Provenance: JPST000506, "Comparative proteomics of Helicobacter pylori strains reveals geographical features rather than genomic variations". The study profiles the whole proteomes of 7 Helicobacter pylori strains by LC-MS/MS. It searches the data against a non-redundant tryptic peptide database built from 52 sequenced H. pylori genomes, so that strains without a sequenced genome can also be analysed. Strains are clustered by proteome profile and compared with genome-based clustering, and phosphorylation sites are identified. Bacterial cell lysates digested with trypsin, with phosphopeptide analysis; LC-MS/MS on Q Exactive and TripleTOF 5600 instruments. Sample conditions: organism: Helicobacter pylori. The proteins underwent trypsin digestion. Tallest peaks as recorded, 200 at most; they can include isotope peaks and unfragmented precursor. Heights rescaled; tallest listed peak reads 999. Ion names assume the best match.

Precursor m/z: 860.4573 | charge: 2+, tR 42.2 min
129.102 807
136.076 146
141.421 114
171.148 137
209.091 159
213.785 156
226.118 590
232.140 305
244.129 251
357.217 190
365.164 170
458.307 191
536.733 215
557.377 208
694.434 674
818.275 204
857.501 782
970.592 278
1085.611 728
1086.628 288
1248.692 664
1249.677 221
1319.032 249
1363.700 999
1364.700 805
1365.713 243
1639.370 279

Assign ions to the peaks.
mz,ion
232.140,y2
458.307,y4
557.377,y5
694.434,y6
857.501,y7
970.592,y8
1085.611,y9
1363.700,y11
244.129,b2
357.217,b3
226.118,b2-18
136.076,immonium Y
1086.628,y9 isotope
1364.700,y11 isotope
1365.713,y11 2nd isotope

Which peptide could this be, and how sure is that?
1. DKIDYDIYHVLIGR (prob. 0.99)

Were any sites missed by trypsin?
missed=1; after K2.